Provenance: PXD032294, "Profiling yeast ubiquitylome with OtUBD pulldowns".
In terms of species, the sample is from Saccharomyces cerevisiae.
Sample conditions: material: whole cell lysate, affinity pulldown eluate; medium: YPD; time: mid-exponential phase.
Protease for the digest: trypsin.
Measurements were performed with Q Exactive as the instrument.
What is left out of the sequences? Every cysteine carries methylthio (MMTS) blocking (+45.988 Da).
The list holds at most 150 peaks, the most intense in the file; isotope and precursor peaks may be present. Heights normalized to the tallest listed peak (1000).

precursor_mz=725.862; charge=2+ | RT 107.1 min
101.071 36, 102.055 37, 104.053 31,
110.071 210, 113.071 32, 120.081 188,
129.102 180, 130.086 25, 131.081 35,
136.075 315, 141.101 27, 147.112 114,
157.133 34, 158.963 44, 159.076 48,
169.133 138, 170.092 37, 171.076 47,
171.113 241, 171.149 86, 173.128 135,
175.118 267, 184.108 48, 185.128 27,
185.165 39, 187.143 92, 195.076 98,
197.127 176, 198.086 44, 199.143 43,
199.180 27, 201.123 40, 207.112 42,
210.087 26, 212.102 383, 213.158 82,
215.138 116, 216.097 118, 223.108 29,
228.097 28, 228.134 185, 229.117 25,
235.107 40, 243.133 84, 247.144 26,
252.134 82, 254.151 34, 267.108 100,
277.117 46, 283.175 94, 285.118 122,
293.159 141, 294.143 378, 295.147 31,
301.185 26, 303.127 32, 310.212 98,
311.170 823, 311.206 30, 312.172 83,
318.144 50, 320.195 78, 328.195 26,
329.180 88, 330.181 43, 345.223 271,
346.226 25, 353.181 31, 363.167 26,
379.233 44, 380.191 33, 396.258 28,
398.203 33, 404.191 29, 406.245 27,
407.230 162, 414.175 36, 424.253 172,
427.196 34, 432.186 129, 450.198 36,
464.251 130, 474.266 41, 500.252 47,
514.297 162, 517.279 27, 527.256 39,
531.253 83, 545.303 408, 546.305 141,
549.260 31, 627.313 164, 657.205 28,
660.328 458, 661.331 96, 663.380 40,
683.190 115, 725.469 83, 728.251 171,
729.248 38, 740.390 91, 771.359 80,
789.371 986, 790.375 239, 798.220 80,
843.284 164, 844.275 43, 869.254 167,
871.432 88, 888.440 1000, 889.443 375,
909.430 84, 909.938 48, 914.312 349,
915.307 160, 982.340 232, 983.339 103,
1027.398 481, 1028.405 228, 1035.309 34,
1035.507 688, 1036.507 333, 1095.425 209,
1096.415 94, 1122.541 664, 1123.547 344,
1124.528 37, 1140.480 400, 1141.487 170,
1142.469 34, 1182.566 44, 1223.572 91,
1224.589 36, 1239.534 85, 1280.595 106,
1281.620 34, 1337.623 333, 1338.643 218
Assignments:
175.118 → y1
345.223 → y3
474.266 → y4
545.303 → y5
660.328 → y6
789.371 → y7
888.440 → y8
1035.507 → y9
1122.541 → y10
1337.623 → y13
171.113 → b2
228.134 → b3
329.180 → b4
328.195 → y3-17
771.359 → y7-18
311.170 → b4-18
398.203 → b5-18
301.185 → a4
131.081 → int GT-28
159.076 → int GT
198.086 → int GGT-18
201.123 → int VE-28
207.112 → int SF-28
216.097 → int GGT
229.117 → int VE
235.107 → int SF
247.144 → int FV
303.127 → int GGTS
102.055 → imm. E
120.081 → imm. F
312.172 → b4-18+i
330.181 → b4+i
346.226 → y3+i
546.305 → y5+i
661.331 → y6+i
790.375 → y7+i
889.443 → y8+i
1036.507 → y9+i
1123.547 → y10+i
Rank 1: IGGTSFVEDAEGLR
Est. probability: 99%
PTMs: none
Chemical formula: C62H99N17O23
Calculated mass: 1449.7100 Da
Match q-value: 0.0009
Neutral mass: 1449.709 Da
Peptide ends: one end was not made by the enzyme
Order not shown by the fragments: G12-L13